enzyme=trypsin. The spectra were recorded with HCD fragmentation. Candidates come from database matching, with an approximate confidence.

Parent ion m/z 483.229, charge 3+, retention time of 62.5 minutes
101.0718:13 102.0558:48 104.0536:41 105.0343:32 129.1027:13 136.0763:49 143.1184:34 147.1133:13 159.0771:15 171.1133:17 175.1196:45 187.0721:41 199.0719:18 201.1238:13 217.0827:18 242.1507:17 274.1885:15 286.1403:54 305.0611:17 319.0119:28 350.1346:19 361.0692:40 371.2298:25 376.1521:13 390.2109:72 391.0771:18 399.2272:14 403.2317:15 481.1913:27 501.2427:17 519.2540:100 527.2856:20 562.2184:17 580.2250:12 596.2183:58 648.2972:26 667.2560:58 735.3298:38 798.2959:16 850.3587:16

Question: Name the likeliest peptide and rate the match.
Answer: LGDLQADSEESQR
Probability correct: 0.99
Runners-up: none in contention

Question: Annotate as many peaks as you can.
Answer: 101.0718 [immonium Q] | 102.0558 [immonium E] | 143.1184 [a2] | 171.1133 [b2] | 175.1196 [y1] | 286.1403 [b3] | 371.2298 [a4] | 390.2109 [y3] | 399.2272 [b4] | 501.2427 [y4-H2O] | 519.2540 [y4] | 527.2856 [b5] | 648.2972 [y5] | 735.3298 [y6] | 850.3587 [y7]